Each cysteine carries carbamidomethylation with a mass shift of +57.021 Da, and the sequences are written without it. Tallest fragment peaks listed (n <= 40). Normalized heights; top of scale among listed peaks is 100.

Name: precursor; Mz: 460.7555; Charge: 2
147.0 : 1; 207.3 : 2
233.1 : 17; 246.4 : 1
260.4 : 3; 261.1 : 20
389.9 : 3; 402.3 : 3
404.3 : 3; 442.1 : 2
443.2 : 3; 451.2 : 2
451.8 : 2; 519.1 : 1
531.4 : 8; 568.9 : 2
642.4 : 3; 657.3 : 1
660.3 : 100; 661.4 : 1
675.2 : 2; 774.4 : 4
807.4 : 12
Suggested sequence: LFEEGVVK
Probability: 0.99
Modified residues: none
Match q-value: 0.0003
Precursor neutral mass: 919.496 Da
Ions assigned: 660.3 = y6, 261.1 = b2, 233.1 = a2, 807.4 = y7, 531.4 = y5, 774.4 = b7, 402.3 = y4, 404.3 = y7++, 642.4 = y6-H2O, 451.8 = prec-H2O++, 675.2 = b6, 519.1 = b4, 661.4 = y6 isotope, 147.0 = y1, 657.3 = b6-H2O

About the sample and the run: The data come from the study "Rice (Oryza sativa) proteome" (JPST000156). Species of origin: Oryza sativa. Sample conditions: material: undifferentiated cultured cells; extract: tryptic digest; fraction: IEF fraction 1. Cleavage enzyme: trypsin. The mass spectrometer was LTQ Orbitrap. The fragment scans are low resolution (about ±0.5 m/z).